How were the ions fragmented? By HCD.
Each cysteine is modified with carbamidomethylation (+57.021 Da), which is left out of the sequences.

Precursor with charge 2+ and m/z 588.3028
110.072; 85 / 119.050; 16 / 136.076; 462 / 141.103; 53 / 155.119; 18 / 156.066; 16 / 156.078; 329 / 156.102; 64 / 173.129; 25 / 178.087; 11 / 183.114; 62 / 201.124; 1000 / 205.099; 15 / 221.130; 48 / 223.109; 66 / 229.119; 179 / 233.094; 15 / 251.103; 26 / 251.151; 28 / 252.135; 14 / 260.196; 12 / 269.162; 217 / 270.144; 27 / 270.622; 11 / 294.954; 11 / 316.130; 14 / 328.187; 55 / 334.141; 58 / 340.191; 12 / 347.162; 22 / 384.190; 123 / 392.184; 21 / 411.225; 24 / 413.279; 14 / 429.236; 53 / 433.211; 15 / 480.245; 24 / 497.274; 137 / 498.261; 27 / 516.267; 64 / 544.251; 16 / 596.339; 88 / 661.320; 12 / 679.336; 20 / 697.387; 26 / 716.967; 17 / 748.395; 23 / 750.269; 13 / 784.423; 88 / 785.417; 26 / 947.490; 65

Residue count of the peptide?
Peptide length = 10 residues.

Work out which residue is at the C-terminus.
Histidine (H)

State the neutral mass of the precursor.
1174.591 Da, found by subtracting 1.00728 from the m/z and multiplying the difference by 2.

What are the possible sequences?
1. DIYSTVIDIH: secure, 99%

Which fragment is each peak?
H immonium at 110.072, Y immonium at 136.076, y1 at 156.078, a2 at 201.124, int(YS-CO) at 223.109, b2 at 229.119, int(YS-H2O) at 233.094, int(YS) at 251.103, y2-H2O at 251.151, y2 at 269.162, int(VID) at 328.187, y6-H2O++ at 340.191, y3 at 384.190, b3 at 392.184, int(TVID) at 429.236, y4 at 497.274, y5 at 596.339, b6-H2O at 661.320, b6 at 679.336, y6 at 697.387, y7 at 784.423, y8 at 947.490

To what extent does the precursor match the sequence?
By calculation the m/z is 588.3008, which means an error of +3.4 ppm.